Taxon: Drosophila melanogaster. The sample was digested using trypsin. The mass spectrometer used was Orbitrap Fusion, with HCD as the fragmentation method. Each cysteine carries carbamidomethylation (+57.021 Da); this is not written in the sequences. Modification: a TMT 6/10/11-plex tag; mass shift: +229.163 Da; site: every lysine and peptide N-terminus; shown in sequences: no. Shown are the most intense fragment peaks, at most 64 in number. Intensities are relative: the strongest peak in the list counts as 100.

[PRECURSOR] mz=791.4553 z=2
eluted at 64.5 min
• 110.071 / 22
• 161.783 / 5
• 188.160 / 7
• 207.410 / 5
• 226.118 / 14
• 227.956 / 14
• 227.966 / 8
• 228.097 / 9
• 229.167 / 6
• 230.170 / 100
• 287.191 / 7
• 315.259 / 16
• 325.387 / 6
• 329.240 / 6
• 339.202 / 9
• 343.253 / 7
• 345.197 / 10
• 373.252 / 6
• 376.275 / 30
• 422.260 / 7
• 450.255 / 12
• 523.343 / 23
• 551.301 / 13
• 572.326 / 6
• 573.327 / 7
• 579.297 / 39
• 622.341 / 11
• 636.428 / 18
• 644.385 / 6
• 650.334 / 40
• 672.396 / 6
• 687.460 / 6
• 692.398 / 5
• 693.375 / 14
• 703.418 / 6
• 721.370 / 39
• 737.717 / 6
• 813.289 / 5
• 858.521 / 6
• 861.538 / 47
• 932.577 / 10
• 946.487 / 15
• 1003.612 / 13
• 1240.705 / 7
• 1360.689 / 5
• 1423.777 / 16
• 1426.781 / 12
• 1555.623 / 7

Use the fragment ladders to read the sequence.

Precursor m/z 791.4553, charge 2+, neutral mass 1580.896 Da.

y series, C-terminal end first, starting from the mass of water plus a proton (19.018):
y1 376.275: +357.257 = K(+229.16)
y2 523.343: +147.068 = F
y3 636.428: +113.085 = L/I
y5 861.538: +225.110 = a gap (could be P + Q, in either order)
y6 932.577: +71.039 = A
y7 1003.612: +71.035 = A
The whole peptide (MH+) lies 578.29 above the last y ion, matching a gap (could be W + Y, after taking off the terminal +229.16, in either order)

b series from the N-terminal end, starting value H+ (1.007):
b1 287.191: +286.184 = G with the terminal +229.16
b2 450.255: +163.064 = Y
b3 579.297: +129.042 = E
b4 650.334: +71.037 = A
b5 721.370: +71.036 = A
b7 946.487: +225.117 = a gap (could be P + Q, in either order)
Delta mass, final b ion to full peptide (MH+ minus water): 617.41 = a gap, left open

So far the sequence reads GYEAA<gap 225.117>LFK, with masses in place of the unread parts. I and L are not distinguished.

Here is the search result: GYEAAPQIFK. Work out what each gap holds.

The gap of 225.117 is PQ, calculated 225.111.
The whole peptide comes to 1580.897 Da, against 1580.896 measured.

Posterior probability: 0.99
Assignments: 226.118 [int(PQ)], 230.170 [intact tag], 287.191 [b1], 339.202 [int(PQI)], 376.275 [y1], 422.260 [a2], 450.255 [b2], 523.343 [y2], 551.301 [a3], 579.297 [b3], 622.341 [a4], 636.428 [y3], 650.334 [b4], 693.375 [a5], 721.370 [b5], 861.538 [y5], 932.577 [y6], 946.487 [b7], 1003.612 [y7]